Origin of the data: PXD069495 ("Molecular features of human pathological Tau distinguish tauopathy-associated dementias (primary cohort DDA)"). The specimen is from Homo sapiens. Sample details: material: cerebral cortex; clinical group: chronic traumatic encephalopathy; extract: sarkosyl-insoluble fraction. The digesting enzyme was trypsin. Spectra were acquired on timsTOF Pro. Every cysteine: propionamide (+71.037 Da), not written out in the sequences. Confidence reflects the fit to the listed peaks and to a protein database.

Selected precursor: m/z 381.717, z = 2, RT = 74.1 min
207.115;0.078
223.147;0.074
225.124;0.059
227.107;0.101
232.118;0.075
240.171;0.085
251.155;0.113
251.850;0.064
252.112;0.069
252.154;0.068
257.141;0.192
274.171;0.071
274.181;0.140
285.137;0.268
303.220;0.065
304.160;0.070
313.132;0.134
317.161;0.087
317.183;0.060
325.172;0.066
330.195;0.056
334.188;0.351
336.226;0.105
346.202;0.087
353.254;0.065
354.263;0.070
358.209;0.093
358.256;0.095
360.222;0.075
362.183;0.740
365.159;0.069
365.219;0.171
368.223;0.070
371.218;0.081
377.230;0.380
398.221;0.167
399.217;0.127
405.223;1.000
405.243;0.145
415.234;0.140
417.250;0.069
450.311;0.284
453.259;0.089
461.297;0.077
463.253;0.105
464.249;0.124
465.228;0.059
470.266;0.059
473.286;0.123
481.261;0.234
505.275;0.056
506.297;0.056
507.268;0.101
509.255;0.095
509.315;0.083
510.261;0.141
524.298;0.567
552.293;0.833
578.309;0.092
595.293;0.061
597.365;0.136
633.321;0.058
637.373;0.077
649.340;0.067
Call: IHPGNPK, favoured, 80%
Identified fragments: 405.22 = b4 | 377.23 = a4 | 415.23 = y4 | 251.16 = b2 | 358.21 = y3 | 649.34 = y6 | 325.17 = y6²⁺ | 330.20 = b3-H2O